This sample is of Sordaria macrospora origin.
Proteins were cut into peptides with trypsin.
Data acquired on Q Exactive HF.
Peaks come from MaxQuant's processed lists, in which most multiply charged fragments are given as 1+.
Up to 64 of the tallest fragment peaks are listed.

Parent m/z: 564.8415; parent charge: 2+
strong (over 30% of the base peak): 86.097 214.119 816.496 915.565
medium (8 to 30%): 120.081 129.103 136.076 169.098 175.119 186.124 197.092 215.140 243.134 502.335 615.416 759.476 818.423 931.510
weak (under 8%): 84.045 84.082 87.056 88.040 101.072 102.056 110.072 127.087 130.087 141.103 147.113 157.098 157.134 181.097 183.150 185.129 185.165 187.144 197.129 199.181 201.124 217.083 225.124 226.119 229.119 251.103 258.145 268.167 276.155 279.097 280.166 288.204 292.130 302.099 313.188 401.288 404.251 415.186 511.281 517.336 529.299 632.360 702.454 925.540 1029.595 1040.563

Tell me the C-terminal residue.
Arginine, symbol R.

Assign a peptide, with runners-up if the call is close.
VNVGGSITLLR - 0.99

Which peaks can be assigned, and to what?
86.097 immonium L/I, 87.056 immonium N, 129.103 int(VG-CO), 157.098 int(VG), 175.119 y1, 186.124 a2, 187.144 int(IT-CO), 197.092 b2-NH3, 197.129 int(IT-H2O), 201.124 int(SI), 214.119 b2, 215.140 int(IT), 258.145 int(GSI), 288.204 y2, 313.188 b3, 401.288 y3, 502.335 y4, 615.416 y5, 702.454 y6, 759.476 y7, 816.496 y8, 915.565 y9

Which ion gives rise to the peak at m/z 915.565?
m/z 915.565 is assigned as y9, that is, the last 9 residues (VGGSITLLR), charge 1+.

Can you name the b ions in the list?
b2 and b3.